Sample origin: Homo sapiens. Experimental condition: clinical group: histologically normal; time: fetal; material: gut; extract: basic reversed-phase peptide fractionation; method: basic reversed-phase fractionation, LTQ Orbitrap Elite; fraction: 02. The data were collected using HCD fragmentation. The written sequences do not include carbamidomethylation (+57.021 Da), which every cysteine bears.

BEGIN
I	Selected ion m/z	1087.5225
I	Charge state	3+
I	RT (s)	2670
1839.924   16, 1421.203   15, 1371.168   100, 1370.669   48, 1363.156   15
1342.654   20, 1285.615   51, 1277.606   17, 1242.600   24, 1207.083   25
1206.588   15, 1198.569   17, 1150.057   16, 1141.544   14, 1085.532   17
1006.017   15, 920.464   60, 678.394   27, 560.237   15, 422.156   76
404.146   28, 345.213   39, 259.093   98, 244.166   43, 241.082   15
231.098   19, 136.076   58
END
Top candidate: EEYVGLSANQCAVPAKDRVDCGYPHVTPK
Confidence: 90%
PTMs: only the fixed ones | Matched intensity: 83% | Bond coverage: 10 of 28 | Protein: Trefoil factor 3 (TFF3, Q07654) | Location: 22-50 | Taxon: Homo sapiens | Measured neutral mass: 3259.546 Da | Order not shown by the fragments: G5-L6, S7-A8, N9-Q10, C11-V13, P14-Y23, P24-V26, P28-K29
Identified fragments: 1371.168: y_25^2 13C, 259.093: b_2, 422.156: b_3, 920.464: y_16^2, 136.076: Imm-Y, 1285.615: y_23^2, 1370.669: y_25^2, 244.166: y_2, 345.213: y_3, 404.146: b_3-H2O, 678.394: y_6, 1207.083: y_21^2 13C, 231.098: a_2, 1085.532: y_19^2, 1839.924: y_16, 560.237: b_5-H2O, 241.082: b_2-H2O, 1206.588: y_21^2